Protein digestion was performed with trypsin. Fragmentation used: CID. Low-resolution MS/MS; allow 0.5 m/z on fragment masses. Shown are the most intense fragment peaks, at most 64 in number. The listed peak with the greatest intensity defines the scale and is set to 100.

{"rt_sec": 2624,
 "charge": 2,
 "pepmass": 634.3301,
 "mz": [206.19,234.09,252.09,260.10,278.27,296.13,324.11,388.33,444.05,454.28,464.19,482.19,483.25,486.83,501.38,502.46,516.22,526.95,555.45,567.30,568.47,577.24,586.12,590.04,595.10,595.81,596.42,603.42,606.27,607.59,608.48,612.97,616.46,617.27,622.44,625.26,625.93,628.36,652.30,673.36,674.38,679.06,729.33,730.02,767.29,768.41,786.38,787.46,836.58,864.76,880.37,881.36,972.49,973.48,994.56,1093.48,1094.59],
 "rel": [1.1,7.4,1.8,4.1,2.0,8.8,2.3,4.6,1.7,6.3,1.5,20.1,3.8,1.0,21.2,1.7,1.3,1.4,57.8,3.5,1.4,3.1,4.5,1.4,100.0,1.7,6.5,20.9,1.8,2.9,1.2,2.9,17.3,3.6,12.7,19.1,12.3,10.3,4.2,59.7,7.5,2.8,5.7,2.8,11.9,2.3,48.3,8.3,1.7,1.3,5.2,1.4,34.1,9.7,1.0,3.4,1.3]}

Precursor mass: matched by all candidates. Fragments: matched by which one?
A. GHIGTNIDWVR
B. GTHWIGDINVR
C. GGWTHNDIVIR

(B)
Ion types: b and y; matched: 4 for A, 17 for B and 6 for C.

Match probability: 99%
Matched peaks: 296.13 b_3, 388.33 y_3, 454.28 a_4, 464.19 b_4-H2O, 482.19 b_4, 501.38 y_4, 502.46 y_4 iso1, 555.45 y_9++, 567.30 a_5, 577.24 b_5-H2O, 595.10 b_5, 616.46 y_5, 617.27 y_5 iso1, 625.26 p-H2O++, 652.30 b_6, 673.36 y_6, 674.38 y_6 iso1, 767.29 b_7, 786.38 y_7, 787.46 y_7 iso1, 880.37 b_8, 881.36 b_8 iso1, 972.49 y_8, 973.48 y_8 iso1, 1093.48 b_10, 1094.59 b_10 iso1